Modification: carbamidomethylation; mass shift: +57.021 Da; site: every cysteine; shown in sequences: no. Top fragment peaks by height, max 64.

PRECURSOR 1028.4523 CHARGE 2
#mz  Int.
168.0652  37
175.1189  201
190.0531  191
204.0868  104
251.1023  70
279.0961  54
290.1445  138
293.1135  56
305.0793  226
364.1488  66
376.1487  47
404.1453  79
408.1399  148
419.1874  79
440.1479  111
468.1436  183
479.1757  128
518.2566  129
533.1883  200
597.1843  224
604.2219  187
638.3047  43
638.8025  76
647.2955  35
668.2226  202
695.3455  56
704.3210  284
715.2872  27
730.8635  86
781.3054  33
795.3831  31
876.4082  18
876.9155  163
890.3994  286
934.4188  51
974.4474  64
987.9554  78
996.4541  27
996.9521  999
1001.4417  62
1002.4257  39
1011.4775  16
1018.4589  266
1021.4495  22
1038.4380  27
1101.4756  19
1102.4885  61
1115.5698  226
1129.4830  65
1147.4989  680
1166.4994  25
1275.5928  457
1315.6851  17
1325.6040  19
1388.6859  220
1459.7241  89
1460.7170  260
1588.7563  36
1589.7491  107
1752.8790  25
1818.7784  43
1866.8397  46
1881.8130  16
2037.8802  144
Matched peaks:
y1 175.1189
y2 290.1445
y3 419.1874
y4 518.2566
y5 647.2955
y6 704.3210
y7 890.3994
y8 1018.4589
y9 1147.4989
y10 1275.5928
y10 2+ 638.3047
y11 1388.6859
y12 1459.7241
y13 1588.7563
y14 2+ 876.4082
y15 1866.8397
b1 190.0531
b2 305.0793
b3 468.1436
b4 597.1843
b5 668.2226
b6 781.3054
b8 1038.4380
b9 1166.4994
y8-NH3 1001.4417
y9-H2O 1129.4830
b3-CH4SO 404.1453
b4-CH4SO 533.1883
b5-CH4SO 604.2219
b8-CH4SO 974.4474
a3 440.1479
parent-CH4SO 2+ 996.4541
int. DY-CO 251.1023
int. DY 279.0961
int. YE 293.1135
int. YEA 364.1488
int. DYE 408.1399
int. DYEA 479.1757
Peptide call: (+42.01)-M(+15.99)DYEALKEQWGEVEDR, confident, 99%
Chemical formula: C88H130N22O33S; Theoretical neutral mass: 2054.8891 Da; Mass error: +0.4 ppm; Explained intensity: 66%; Protein: Protein transport protein SEC23 (SMACR_04008, A0A8S8ZPE0); Protein's organism: Sordaria macrospora; Stretches of unproven order: none

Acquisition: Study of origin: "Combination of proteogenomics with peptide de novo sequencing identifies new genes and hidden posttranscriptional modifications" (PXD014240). Organism: Sordaria macrospora. Experimental condition: strain: R19027 (wild type); genotype: wild type; genome: PRJNA391581; material: mycelium; time: 7 days; medium: BMM liquid medium; method: trypsin digestion, pH 8. The protease used was trypsin.